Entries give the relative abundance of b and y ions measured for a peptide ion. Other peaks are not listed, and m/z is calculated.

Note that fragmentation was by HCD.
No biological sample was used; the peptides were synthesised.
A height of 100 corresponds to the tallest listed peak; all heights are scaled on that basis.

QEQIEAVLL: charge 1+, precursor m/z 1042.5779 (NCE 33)
245.19 4 y2
258.11 51 b2
386.17 100 b3
499.25 20 b4
628.29 17 b5
699.33 25 b6
798.40 10 b7

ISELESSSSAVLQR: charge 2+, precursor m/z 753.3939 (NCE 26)
175.12 11 y1
201.12 19 b2
303.18 12 y2
330.17 63 b3
416.26 31 y3
443.25 23 b4
515.33 14 y4
532.27 1 y10^2
572.29 17 b5
586.37 12 y5
588.81 4 y11^2
653.34 4 y12^2
659.32 7 b6
673.40 21 y6
696.85 3 y13^2
746.36 2 b7
760.43 34 y7
847.46 43 y8
934.50 100 y9
991.46 2 b10
1063.54 74 y10
1090.53 6 b11
1176.62 25 y11
1305.66 8 y12
1392.70 6 y13

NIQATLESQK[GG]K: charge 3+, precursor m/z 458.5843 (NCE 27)
147.11 28 y1
228.13 35 b2
302.67 6 y4^2
356.19 25 b3
423.74 9 y6^2
427.23 15 b4
474.26 11 y7^2
509.78 11 y8^2
517.31 19 y3
528.28 24 b5
573.81 19 y9^2
604.34 100 y4
630.35 15 y10^2
733.38 78 y5
846.47 30 y6
947.52 37 y7
1018.55 8 y8

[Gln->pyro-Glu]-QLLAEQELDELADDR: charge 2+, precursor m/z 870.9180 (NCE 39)
175.12 54 y1
225.12 7 b2
290.15 100 y2
338.21 87 b3
405.17 20 y3
409.24 25 b4
476.21 24 y4
538.29 6 b5
589.29 28 y5
718.34 41 y6
795.39 6 b7
833.36 37 y7
946.45 37 y8
1075.49 29 y9
1203.55 17 y10
1332.59 11 y11
1403.63 3 y12